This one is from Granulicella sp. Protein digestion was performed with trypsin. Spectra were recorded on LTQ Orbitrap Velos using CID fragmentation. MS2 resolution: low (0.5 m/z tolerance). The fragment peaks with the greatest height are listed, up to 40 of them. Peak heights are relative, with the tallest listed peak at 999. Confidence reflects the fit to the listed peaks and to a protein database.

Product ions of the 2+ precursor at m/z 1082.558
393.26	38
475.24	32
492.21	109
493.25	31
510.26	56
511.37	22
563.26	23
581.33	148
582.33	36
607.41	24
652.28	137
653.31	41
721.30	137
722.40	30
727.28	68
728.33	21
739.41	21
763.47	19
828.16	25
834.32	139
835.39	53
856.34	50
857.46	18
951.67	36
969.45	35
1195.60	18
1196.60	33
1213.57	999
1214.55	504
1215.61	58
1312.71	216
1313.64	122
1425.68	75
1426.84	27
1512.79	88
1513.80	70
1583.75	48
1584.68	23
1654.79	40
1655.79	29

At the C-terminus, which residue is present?
Arginine (R)

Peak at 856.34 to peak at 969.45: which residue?
The gap is 113.11, which matches leucine or isoleucine (L/I), residue mass 113.08.

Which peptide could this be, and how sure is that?
[Gln->pyro-Glu]-QLVSVAASLVPFLEHDDANR - 0.99

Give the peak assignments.
393.26 -> b(4)-H2O | 475.24 -> y(4) | 492.21 -> b(5)-H2O | 510.26 -> b(5) | 511.37 -> b(5) M+1 | 563.26 -> b(6)-H2O | 581.33 -> b(6) | 582.33 -> b(6) M+1 | 607.41 -> y(10)(2+) | 652.28 -> b(7) | 653.31 -> b(7) M+1 | 721.30 -> b(8)-H2O | 727.28 -> y(6) | 728.33 -> y(6) M+1 | 739.41 -> b(8) | 828.16 -> y(15)(2+) | 834.32 -> b(9)-H2O | 856.34 -> y(7) | 857.46 -> y(7) M+1 | 951.67 -> b(10) | 969.45 -> y(8) | 1196.60 -> y(10)-NH3 | 1213.57 -> y(10) | 1214.55 -> y(10) M+1 | 1312.71 -> y(11) | 1313.64 -> y(11) M+1 | 1425.68 -> y(12) | 1426.84 -> y(12) M+1 | 1512.79 -> y(13) | 1513.80 -> y(13) M+1 | 1583.75 -> y(14) | 1584.68 -> y(14) M+1 | 1654.79 -> y(15) | 1655.79 -> y(15) M+1